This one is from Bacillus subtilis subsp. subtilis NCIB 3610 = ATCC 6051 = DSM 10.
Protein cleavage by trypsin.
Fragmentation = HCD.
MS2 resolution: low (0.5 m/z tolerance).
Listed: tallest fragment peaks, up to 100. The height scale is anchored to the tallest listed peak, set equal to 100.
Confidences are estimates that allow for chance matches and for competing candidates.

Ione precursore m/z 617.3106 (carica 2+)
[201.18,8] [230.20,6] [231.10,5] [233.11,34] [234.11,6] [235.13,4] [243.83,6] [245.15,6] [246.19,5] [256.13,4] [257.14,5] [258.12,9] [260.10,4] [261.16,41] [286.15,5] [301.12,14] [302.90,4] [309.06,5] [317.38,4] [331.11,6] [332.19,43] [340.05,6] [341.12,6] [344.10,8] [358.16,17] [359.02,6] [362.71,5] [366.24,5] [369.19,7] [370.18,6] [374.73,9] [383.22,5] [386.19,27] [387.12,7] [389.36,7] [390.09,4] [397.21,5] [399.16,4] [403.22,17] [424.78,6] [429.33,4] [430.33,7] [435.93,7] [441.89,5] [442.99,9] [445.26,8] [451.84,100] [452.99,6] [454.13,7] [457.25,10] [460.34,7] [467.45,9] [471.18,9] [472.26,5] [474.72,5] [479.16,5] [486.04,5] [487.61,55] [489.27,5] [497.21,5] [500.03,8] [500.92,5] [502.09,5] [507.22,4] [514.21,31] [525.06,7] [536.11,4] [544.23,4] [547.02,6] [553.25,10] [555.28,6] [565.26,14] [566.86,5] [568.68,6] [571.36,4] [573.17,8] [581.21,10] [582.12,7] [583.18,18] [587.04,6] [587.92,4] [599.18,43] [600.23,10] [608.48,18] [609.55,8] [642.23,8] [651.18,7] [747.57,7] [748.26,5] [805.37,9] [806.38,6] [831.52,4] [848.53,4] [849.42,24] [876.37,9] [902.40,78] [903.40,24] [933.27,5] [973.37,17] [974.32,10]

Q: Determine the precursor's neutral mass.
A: Evaluating 2 × (m/z − 1.00728) gives 1232.607 Da.

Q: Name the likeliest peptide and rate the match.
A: PYAPGPHGPGQR
Chance of being right: 0.99

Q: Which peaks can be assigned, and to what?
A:
457.25 y4
514.21 y5 +G
748.26 y7 +PH
374.73 y7++
805.37 y8 +G
403.22 y8++
902.40 y9 +P
451.84 y9++
973.37 y10 +A
487.61 y10++
261.16 b2 +PY
332.19 b3 +A
486.04 b5 +PG
583.18 b6 +P
497.21 y5-NH3
565.26 b6-H2O
233.11 a2
608.48 precursor-H2O++
903.40 y9 13C
974.32 y10 13C

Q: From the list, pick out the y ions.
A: y4, y5, y7, y8, y9 and y10.

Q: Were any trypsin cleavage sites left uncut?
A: No, none.